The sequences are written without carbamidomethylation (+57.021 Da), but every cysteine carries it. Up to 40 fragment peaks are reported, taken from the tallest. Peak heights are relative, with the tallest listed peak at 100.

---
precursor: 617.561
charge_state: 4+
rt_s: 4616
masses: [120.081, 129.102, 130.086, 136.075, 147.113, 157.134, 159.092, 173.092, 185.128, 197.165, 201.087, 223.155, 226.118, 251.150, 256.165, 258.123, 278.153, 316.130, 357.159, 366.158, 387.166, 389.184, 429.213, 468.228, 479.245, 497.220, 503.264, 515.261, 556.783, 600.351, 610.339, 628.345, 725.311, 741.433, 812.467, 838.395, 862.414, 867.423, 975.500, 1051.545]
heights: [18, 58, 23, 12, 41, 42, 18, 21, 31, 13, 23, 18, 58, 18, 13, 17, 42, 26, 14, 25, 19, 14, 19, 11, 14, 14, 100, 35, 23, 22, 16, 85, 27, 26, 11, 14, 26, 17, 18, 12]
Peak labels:
147.113 y1 +K
278.153 y2 +M
503.264 y4 +PQ
862.414 y7 +MDI
975.500 y8 +I
556.783 y9²⁺ +H
515.261 b4
628.345 b5 +I
741.433 b6 +L
812.467 b7 +A
129.102 y1-H2O
130.086 y1-NH3
389.184 y3-NH3
479.245 y8-H2O²⁺
610.339 b5-H2O
600.351 a5
157.134 int. LA-CO
173.092 int. AE-CO
185.128 int. LA
201.087 int. AE
223.155 int. HI-CO
226.118 int. PQ
251.150 int. HI
258.123 int. AW
316.130 int. WE
357.159 int. PQM
366.158 int. PMH
387.166 int. AWE
429.213 int. WEI
497.220 int. HIMD
725.311 int. PMHIMD
159.092 imm. W
Candidate: KAWEILAEDAPMHIMDIPQMK
Confidence in the match: high
Matched intensity: 89%; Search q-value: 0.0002; Residues whose order the peaks leave open: K1-E4, E8-M12, M15-I17, P18-Q19

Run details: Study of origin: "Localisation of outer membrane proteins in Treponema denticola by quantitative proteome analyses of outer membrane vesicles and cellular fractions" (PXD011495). Derived from Treponema denticola ATCC 35405. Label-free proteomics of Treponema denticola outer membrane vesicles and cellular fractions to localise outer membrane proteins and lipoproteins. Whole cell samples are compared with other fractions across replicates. Recorded for this sample: strain: ATCC 35405. Digestion enzyme: trypsin. Run on Q Exactive.